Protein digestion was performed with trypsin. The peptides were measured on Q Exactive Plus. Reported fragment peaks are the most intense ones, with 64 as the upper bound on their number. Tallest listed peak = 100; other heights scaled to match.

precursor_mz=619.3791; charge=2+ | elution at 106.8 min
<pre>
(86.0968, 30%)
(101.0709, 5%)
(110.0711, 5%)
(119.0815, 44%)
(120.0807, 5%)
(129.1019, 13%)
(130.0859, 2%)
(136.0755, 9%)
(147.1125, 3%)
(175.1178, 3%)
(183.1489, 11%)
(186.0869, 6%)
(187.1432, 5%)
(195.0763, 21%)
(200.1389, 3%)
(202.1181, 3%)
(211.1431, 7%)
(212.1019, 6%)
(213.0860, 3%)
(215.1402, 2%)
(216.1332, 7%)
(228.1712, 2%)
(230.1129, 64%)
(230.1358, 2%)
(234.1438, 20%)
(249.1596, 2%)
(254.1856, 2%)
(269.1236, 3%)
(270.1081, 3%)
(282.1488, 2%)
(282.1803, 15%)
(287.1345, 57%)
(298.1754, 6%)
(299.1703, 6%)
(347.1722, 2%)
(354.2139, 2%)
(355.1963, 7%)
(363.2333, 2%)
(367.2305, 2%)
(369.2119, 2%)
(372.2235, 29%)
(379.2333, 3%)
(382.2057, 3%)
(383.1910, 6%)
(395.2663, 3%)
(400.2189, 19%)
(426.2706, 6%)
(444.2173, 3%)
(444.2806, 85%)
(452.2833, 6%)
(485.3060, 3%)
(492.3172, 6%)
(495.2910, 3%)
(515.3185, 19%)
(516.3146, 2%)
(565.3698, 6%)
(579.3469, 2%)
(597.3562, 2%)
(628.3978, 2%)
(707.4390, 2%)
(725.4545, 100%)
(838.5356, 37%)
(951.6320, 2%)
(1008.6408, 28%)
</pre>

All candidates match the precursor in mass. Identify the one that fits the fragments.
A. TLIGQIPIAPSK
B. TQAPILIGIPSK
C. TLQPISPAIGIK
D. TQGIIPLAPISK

TQGIIPLAPISK, choice D.

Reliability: almost certain
Annotated peaks:
725.4545 y7
444.2806 y4
230.1129 b2
287.1345 b3
838.5356 y8
86.0968 immonium L/I
372.2235 a4
1008.6408 y10
234.1438 y2
400.2189 b4
515.3185 y5
282.1803 int PLA
129.1019 y1-H2O
183.1489 int IP-CO
211.1431 int IP
216.1332 y2-H2O
186.0869 int QG
492.3172 int PLAPI
212.1019 b2-H2O
383.1910 b4-NH3
298.1754 int PIS
299.1703 int QGI
426.2706 y4-H2O
101.0709 immonium Q
395.2663 int IPLA
269.1236 b3-H2O
147.1125 y1
379.2333 int PLAP
202.1181 a2
270.1081 b3-NH3
213.0860 b2-NH3
495.2910 b5-H2O
382.2057 b4-H2O
579.3469 int PLAPIS
628.3978 y6
130.0859 y1-NH3
363.2333 y7^2+
369.2119 int APIS
707.4390 y7-H2O
951.6320 y9